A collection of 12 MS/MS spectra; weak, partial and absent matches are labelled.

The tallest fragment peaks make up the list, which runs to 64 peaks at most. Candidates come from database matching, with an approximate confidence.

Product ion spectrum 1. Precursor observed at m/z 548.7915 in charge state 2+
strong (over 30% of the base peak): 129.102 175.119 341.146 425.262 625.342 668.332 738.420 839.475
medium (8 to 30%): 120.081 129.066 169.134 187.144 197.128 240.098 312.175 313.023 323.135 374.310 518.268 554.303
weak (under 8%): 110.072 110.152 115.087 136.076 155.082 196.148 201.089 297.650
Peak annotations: 625.342 is y(5); 175.119 is y(1); 839.475 is y(7); 425.262 is y(3); 341.146 is b(3)-H2O; 738.420 is y(6); 554.303 is y(4); 240.098 is b(2)-H2O; 312.175 is y(2); 110.072 is imm H; 201.089 is int. AE
Rank 1: EQTLAELHR
Chance of being right: 99%
Not ruled out: nothing close
Elemental formula: C46H77N15O16
Precursor error: +1.1 ppm
Explained intensity: 63%
Measured neutral mass: 1095.568 Da

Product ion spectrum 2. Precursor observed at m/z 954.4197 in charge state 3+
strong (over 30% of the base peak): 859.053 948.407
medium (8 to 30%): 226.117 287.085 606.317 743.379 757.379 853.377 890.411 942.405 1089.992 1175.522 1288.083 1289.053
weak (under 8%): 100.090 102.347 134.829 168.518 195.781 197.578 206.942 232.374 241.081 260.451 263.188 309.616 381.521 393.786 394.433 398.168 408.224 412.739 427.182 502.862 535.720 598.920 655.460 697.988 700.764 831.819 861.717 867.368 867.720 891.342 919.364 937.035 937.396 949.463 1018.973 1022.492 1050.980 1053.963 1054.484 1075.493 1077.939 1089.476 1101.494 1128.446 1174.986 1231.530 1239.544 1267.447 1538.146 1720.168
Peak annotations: 859.053 is y(23) 3+; 948.407 is p-H2O 3+; 1175.522 is y(21) 2+; 1288.083 is y(23) 2+; 606.317 is y(5); 743.379 is y(6); 287.085 is b(2); 1239.544 is y(22) 2+; 1053.963 is y(18) 2+; 1089.476 is y(19) 2+; 408.224 is y(3); 1101.494 is y(9); 398.168 is int. DPQG; 1128.446 is b(20) 2+
Rank 1: (ac)-EDPQGDAAQKTDTSHHDQDHPTFNK
Chance of being right: 90%
Not ruled out: nothing close
Elemental formula: C118H173N37O47
Precursor error: +3.1 ppm
Explained intensity: 47%
Measured neutral mass: 2860.237 Da

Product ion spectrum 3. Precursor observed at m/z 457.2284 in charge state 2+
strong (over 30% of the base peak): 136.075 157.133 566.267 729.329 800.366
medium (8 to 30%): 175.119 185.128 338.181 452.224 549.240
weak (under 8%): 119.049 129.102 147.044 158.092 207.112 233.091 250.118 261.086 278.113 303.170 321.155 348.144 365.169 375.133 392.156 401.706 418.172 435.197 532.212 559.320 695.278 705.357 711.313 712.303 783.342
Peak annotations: 729.329 is y(5); 157.133 is a(2); 136.075 is imm Y; 566.267 is y(4); 800.366 is y(6); 185.128 is b(2); 452.224 is y(3); 175.119 is y(1); 549.240 is y(4)-NH3; 338.181 is y(2); 712.303 is y(5)-NH3; 278.113 is int. YN; 435.197 is y(3)-NH3; 321.155 is y(2)-NH3; 392.156 is int. YNN; 158.092 is y(1)-NH3; 250.118 is int. YN-CO; 365.169 is y(5) 2+; 783.342 is y(6)-NH3
Rank 1: LAYNNYR
Chance of being right: 99%
Not ruled out: nothing close
Elemental formula: C41H60N12O12
Precursor error: -3.4 ppm
Explained intensity: 92%
Measured neutral mass: 912.442 Da

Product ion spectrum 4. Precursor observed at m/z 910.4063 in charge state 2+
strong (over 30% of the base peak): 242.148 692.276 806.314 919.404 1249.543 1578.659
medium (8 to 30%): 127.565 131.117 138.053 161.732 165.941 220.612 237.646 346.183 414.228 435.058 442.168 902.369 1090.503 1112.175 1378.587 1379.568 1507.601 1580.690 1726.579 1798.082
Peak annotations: 806.314 is y(7); 919.404 is y(8); 242.148 is b(2); 1578.659 is y(14); 1249.543 is y(11); 692.276 is y(6); 1378.587 is y(12); 902.369 is y(8)-NH3; 1507.601 is y(13); 346.183 is y(3)
Rank 1: LQAEEC(cam)GILNGC(cam)ENGR
Chance of being right: 99%
Not ruled out: nothing close
Elemental formula: C71H118N24O28S2
Precursor error: -0.5 ppm
Explained intensity: 71%
Measured neutral mass: 1818.798 Da

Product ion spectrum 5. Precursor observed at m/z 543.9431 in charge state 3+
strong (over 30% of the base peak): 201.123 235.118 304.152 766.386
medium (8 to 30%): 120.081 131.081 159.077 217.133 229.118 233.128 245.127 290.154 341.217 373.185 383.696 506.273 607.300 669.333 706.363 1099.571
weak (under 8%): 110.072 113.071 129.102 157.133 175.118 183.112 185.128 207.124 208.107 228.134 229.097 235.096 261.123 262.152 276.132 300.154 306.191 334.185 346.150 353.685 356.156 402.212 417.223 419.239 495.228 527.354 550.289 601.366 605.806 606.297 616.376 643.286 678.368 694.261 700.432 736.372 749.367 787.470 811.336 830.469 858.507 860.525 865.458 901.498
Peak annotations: 766.386 is y(6); 235.118 is int. PH; 383.696 is y(6) 2+; 607.300 is int. PFQPH; 506.273 is y(4); 669.333 is y(5); 131.081 is a(2); 373.185 is int. PFQ; 1099.571 is y(9); 159.077 is b(2); 245.127 is y(4)-NH3 2+; 233.128 is int. PY-CO; 120.081 is imm F; 706.363 is int. PFQPHV; 110.072 is imm H; 334.185 is int. PHV; 419.239 is y(3); 865.458 is y(7); 550.289 is y(9) 2+; 749.367 is y(6)-NH3; 605.806 is y(10)-NH3 2+; 175.118 is y(1); 402.212 is y(3)-NH3; 207.124 is int. PH-CO; 228.134 is a(3); 736.372 is y(12) 2+; 276.132 is int. FQ; 261.123 is int. PY; 606.297 is b(11) 2+
Rank 1: ASPFQPHVPYSPFR
Chance of being right: 99%
Not ruled out: nothing close
Elemental formula: C78H108N20O19
Precursor error: -1.5 ppm
Explained intensity: 62%
Measured neutral mass: 1628.807 Da

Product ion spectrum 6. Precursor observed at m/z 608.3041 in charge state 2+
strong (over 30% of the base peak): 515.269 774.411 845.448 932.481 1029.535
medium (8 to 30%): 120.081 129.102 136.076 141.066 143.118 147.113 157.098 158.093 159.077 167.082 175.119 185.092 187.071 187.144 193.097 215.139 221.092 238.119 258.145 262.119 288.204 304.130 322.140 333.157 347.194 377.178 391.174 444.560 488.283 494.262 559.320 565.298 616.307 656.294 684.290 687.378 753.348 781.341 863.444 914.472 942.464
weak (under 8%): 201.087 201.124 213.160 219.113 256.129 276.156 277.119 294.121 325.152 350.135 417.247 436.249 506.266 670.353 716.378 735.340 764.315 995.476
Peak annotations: 932.481 is y(9); 774.411 is y(7); 845.448 is y(8); 1029.535 is y(10); 515.269 is y(10) 2+; 781.341 is b(9)-H2O; 559.320 is y(5); 185.092 is int. PS; 288.204 is y(2); 157.098 is int. PS-CO; 175.119 is y(1); 159.077 is a(2); 687.378 is y(6); 488.283 is y(4); 167.082 is int. PS-H2O; 187.071 is b(2); 914.472 is y(9)-H2O; 158.093 is y(1)-NH3; 256.129 is a(3); 506.266 is y(10)-H2O 2+; 670.353 is y(6)-NH3; 417.247 is y(3); 201.087 is int. AE
Rank 1: GEPSASQAAELR
Chance of being right: 99%
Not ruled out: nothing close
Elemental formula: C49H82N16O20
Precursor error: +3.7 ppm
Explained intensity: 54%
Measured neutral mass: 1214.594 Da

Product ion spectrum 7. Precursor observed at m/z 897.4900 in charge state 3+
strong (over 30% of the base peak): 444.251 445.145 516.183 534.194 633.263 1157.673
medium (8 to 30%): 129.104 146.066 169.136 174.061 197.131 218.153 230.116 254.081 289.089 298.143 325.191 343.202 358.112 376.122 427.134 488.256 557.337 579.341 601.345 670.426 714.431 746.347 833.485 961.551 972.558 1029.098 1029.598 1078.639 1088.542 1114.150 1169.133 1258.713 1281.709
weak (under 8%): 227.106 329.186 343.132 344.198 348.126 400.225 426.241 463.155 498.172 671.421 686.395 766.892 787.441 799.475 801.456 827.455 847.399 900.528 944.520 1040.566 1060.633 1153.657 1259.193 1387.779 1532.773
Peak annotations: 444.251 is y(4); 1157.673 is y(10); 218.153 is y(2); 557.337 is y(5); 833.485 is y(7); 325.191 is int. PVQ; 670.426 is y(6); 1258.713 is y(11); 579.341 is y(10) 2+; 961.551 is y(8); 129.104 is y(1)-H2O; 601.345 is int. PVQYL; 488.256 is int. PVQY; 714.431 is int. PVQYLL; 298.143 is int. PEA; 944.520 is y(8)-NH3; 329.186 is y(3)-H2O; 426.241 is y(4)-H2O
Rank 1: (carb)-PLLVEENGAIPKQTPVQYLLPEAK
Chance of being right: 90%
Not ruled out: nothing close
Elemental formula: C123H200N30O37
Precursor error: -7.8 ppm
Explained intensity: 38%
Measured neutral mass: 2689.448 Da

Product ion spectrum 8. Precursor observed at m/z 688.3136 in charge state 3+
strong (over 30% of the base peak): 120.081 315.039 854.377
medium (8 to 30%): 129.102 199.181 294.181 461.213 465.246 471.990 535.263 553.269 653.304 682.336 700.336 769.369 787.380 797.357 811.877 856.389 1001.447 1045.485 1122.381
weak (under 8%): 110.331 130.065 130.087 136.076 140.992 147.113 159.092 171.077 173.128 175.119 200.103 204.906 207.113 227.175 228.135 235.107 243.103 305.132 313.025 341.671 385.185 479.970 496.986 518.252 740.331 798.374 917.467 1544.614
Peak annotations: 120.081 is imm F; 854.377 is y(9); 653.304 is y(6); 769.369 is b(8)-H2O; 682.336 is b(7)-H2O; 535.263 is b(6)-H2O; 797.357 is y(8); 129.102 is y(1)-H2O; 700.336 is b(7); 856.389 is b(9)-H2O; 553.269 is b(6); 787.380 is b(8); 465.246 is y(4); 1001.447 is y(10); 294.181 is y(2); 385.185 is b(8)-H2O 2+; 740.331 is y(7); 235.107 is int. SF; 207.113 is int. SF-CO; 341.671 is b(7)-H2O 2+; 147.113 is y(1); 130.087 is y(1)-NH3; 228.135 is int. GGL
Rank 1: HGGLTSFSSTSFGGSGMGNFK
Chance of being right: 99%
Not ruled out: nothing close
Elemental formula: C89H131N25O30S
Precursor error: -1.2 ppm
Explained intensity: 66%
Measured neutral mass: 2061.919 Da

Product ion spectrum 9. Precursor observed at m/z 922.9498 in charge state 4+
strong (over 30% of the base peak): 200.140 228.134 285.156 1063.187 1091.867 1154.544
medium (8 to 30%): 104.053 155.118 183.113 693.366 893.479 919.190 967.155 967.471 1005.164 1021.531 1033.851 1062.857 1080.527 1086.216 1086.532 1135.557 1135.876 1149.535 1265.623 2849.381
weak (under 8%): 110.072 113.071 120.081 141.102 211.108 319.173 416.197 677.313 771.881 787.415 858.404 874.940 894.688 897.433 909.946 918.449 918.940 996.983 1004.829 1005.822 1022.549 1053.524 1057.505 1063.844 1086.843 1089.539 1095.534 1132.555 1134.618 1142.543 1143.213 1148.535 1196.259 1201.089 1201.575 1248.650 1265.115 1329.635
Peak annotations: 200.140 is a(2); 228.134 is b(2); 1154.544 is y(34) 3+; 285.156 is b(3); 1063.187 is y(31) 3+ 13C; 1091.867 is y(32) 3+; 1062.857 is y(31) 3+; 1086.532 is b(32) 3+; 967.155 is y(28) 3+; 1033.851 is y(30) 3+; 1265.623 is y(25) 2+ 13C; 1135.557 is y(33) 3+; 1080.527 is y(21)-NH3 2+; 1005.164 is y(29) 3+ 13C; 1021.531 is y(9); 693.366 is y(6); 893.479 is y(8); 104.053 is imm M; 918.449 is p-H2O 4+; 996.983 is y(19) 2+; 1201.089 is y(23) 2+; 120.081 is imm F; 211.108 is b(2)-NH3; 1132.555 is y(22) 2+; 1265.115 is y(25) 2+; 1134.618 is y(10); 1248.650 is y(11); 1053.524 is y(20) 2+; 1143.213 is b(34) 3+; 319.173 is y(3); 416.197 is b(4); 909.946 is y(17) 2+; 110.072 is imm H; 1004.829 is y(29) 3+; 1142.543 is b(11)-H2O; 771.881 is y(14)-NH3 2+
Rank 1: NLGMSSSLNQQGAHSALSSASTSSHNLQSIFNIGSR
Chance of being right: 99%
Not ruled out: nothing close
Elemental formula: C151H246N50O56S
Precursor error: +1.1 ppm
Explained intensity: 74%
Measured neutral mass: 3687.770 Da

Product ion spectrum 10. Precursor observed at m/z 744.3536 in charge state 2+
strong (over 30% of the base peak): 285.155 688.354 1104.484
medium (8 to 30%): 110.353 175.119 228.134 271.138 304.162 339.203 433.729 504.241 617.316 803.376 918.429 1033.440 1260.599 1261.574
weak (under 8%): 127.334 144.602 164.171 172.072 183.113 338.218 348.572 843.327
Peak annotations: 1104.484 is y(10); 688.354 is y(6); 285.155 is b(3); 1033.440 is y(9); 304.162 is y(2); 228.134 is b(2); 918.429 is y(8); 803.376 is y(7); 175.119 is y(1); 617.316 is y(5); 504.241 is y(4); 271.138 is int. NGV; 172.072 is int. NG
Rank 1: INGVADDDALAEER
Chance of being right: 99%
Not ruled out: nothing close
Elemental formula: C60H98N18O26
Precursor error: +1.8 ppm
Explained intensity: 76%
Measured neutral mass: 1486.693 Da

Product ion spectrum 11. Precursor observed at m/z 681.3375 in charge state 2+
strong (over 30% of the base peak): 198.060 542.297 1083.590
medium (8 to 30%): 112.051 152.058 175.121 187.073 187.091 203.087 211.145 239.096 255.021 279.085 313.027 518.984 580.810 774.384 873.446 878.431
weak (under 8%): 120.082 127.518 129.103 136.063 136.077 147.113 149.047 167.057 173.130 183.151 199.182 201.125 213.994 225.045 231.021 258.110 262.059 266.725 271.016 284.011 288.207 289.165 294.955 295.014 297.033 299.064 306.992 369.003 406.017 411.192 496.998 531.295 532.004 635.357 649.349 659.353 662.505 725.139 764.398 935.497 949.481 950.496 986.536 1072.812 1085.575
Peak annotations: 1083.590 is y(9); 542.297 is y(9) 2+; 774.384 is y(6); 873.446 is y(7); 279.085 is b(2); 175.121 is y(1); 659.353 is y(5); 289.165 is y(2); 986.536 is y(8); 531.295 is y(4)
Rank 1: MM(ox)PLVDQLENR
Chance of being right: 60%
Not ruled out: M(ox)MPLVDQLENR, probability 35%
Measured neutral mass: 1360.660 Da

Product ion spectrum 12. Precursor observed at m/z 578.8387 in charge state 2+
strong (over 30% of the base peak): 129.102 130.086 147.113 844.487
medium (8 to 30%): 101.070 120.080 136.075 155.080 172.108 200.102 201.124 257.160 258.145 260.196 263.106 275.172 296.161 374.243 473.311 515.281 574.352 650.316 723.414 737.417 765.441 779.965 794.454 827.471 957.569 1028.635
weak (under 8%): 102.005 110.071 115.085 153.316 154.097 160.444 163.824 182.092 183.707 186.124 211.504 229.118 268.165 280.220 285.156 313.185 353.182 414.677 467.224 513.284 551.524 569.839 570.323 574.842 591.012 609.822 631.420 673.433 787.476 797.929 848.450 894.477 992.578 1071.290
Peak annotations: 147.113 is y(1); 129.102 is y(1)-H2O; 130.086 is y(1)-NH3; 844.487 is y(8); 172.108 is a(2); 201.124 is int. VT; 957.569 is y(9); 200.102 is b(2); 275.172 is y(2); 574.352 is y(5); 258.145 is y(2)-NH3; 101.070 is a(1); 374.243 is y(3); 473.311 is y(4); 257.160 is y(2)-H2O; 827.471 is y(8)-NH3; 296.161 is b(3)-NH3; 353.182 is b(4)-NH3; 182.092 is b(2)-H2O; 569.839 is p-H2O 2+; 467.224 is b(5)-NH3; 570.323 is p-NH3 2+; 673.433 is y(6); 787.476 is y(7); 285.156 is int. LGN; 313.185 is b(3)
Rank 1: QALGNVTVVQK
Chance of being right: 99%
Not ruled out: nothing close
Elemental formula: C50H89N15O16
Precursor error: +1.4 ppm
Explained intensity: 65%
Measured neutral mass: 1155.663 Da

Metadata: The sample analysed here came from Homo sapiens. Which fragmentation method? HCD.